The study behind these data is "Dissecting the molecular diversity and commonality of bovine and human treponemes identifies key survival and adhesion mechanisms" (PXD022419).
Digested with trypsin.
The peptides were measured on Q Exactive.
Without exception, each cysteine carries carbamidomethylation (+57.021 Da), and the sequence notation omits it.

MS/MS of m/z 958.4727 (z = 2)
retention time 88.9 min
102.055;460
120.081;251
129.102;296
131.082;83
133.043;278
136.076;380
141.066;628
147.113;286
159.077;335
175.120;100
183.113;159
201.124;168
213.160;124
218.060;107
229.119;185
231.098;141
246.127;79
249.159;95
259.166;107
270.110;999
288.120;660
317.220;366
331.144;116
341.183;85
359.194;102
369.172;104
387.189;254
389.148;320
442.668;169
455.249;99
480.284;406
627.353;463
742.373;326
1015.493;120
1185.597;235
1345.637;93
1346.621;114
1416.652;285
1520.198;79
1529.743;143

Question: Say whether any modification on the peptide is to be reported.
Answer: No.

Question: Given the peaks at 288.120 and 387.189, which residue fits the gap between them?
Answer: gap=99.069; residue=valine (V); residue mass=99.068

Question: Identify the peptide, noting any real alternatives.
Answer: GTEVLACGLCLDFYGLK
Match confidence: 99%

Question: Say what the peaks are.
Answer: 270.11: b3-H2O; 288.12: b3; 141.07: b2-H2O; 627.35: y5; 102.06: imm(E); 480.28: y4; 136.08: imm(Y); 317.22: y3; 159.08: b2; 742.37: y6; 389.15: internal-CLD; 129.10: y1-H2O; 147.11: y1; 1416.65: y12; 133.04: imm(C(cam)); 387.19: b4; 120.08: imm(F); 1185.60: y10; 229.12: internal-EV; 201.12: internal-EV-CO; 1529.74: y13; 231.10: internal-TE; 213.16: internal-VL; 1015.49: y8; 331.14: internal-CGL; 218.06: internal-CG; 369.17: b4-H2O; 359.19: a4; 1345.64: y11; 131.08: a2

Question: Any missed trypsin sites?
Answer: None present.

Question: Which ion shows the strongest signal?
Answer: What appears at m/z 270.110 is b3-H2O, namely the first 3 residues (GTE), charge 1+ after loss of water.

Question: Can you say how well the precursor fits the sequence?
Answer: The calculated m/z comes out at 958.4683, for an error of +4.6 ppm.

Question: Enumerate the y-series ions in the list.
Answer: y1, y3, y4, y5, y6, y8, y10, y11, y12 and y13.